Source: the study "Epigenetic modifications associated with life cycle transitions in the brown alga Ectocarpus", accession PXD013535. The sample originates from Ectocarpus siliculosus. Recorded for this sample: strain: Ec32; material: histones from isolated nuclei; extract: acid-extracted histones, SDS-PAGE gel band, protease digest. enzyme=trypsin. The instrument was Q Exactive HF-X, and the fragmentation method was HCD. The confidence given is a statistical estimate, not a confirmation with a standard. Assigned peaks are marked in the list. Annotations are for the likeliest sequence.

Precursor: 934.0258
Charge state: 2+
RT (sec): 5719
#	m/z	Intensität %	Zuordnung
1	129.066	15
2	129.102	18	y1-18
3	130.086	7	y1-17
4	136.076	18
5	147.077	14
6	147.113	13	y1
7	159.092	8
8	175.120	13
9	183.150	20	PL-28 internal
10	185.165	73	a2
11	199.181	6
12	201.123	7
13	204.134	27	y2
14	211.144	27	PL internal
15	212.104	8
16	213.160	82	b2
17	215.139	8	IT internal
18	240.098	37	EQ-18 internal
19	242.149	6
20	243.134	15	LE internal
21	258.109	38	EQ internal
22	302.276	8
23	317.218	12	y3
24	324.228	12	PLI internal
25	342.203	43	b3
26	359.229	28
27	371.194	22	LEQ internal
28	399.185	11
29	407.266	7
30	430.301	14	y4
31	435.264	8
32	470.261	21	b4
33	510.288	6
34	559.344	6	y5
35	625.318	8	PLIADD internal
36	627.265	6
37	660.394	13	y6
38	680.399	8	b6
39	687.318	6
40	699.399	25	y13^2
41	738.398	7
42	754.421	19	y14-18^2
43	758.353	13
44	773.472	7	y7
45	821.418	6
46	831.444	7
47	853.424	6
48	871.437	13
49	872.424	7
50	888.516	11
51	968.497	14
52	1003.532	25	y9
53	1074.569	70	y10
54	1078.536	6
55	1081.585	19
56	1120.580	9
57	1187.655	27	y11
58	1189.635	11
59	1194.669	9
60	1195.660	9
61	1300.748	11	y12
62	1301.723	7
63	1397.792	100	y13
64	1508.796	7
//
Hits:
- VLEQPLIADDITQ(+0.98)LIGK 99%
Chemical formula: C84H143N19O28 | Matched intensity: 71% | Bond coverage: 14 of 16 | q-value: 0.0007 | Protein's organism: Ectocarpus siliculosus | Observed mass: 1866.037 Da | Residues the ladder does not order: V1-L2